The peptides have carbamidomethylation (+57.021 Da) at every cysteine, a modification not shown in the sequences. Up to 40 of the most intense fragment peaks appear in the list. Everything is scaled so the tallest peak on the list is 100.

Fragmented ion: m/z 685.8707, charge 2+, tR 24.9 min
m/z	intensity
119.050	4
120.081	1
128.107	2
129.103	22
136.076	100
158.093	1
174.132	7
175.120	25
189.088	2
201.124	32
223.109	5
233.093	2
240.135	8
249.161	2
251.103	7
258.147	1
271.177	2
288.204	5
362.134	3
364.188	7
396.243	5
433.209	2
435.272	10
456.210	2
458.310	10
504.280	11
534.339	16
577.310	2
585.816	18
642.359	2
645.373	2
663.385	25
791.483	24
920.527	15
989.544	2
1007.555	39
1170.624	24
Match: SLYSEKEVFIR
Conf.: 0.99
PTMs: none; Formula: C63H99N15O19; Calculated monoisotopic mass: 1369.7242 Da; Mass error: +2.0 ppm; Explained intensity: 88%; Cleavages seen: 10 of 10; Protein: Heat shock protein 75 kDa, mitochondrial (TRAP1, Q12931); Position in protein: 104-114; Residues whose order the peaks leave open: none
Peak identities:
119.050	4	unassigned
120.081	1	immonium F
128.107	2	unassigned
129.103	22	unassigned
136.076	100	immonium Y
158.093	1	y(1)-NH3+
174.132	7	unassigned
175.120	25	y(1)+
189.088	2	unassigned
201.124	32	b(2)+
223.109	5	int(YS-CO)
233.093	2	int(YS-H2O)
240.135	8	int(EK-H2O)
249.161	2	unassigned
251.103	7	int(YS)
258.147	1	int(EK)
271.177	2	y(2)-NH3+
288.204	5	y(2)+
362.134	3	unassigned
364.188	7	b(3)+
396.243	5	y(6)++
433.209	2	b(4)-H2O+
435.272	10	y(3)+
456.210	2	unassigned
458.310	10	unassigned
504.280	11	y(8)++
534.339	16	y(4)+
577.310	2	unassigned
585.816	18	y(9)++
642.359	2	y(10)++
645.373	2	y(5)-H2O+
663.385	25	y(5)+
791.483	24	y(6)+
920.527	15	y(7)+
989.544	2	y(8)-H2O+
1007.555	39	y(8)+
1170.624	24	y(9)+

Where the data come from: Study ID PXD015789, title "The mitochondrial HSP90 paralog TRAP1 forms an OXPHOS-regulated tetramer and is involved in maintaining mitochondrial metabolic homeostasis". Organism of origin: Homo sapiens. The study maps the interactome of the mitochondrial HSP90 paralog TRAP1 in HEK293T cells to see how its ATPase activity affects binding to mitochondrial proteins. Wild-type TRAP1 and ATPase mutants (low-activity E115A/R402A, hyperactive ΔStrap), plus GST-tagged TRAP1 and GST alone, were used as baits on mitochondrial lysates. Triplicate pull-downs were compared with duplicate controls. Sample details: strain: HEK293T; material: mitochondrial lysate pull-down; treatment: bait: TRAP1 ΔStrap (hyperactive ATPase). Cleavage enzyme: trypsin. Fragment spectra were generated by HCD and measured on Q Exactive.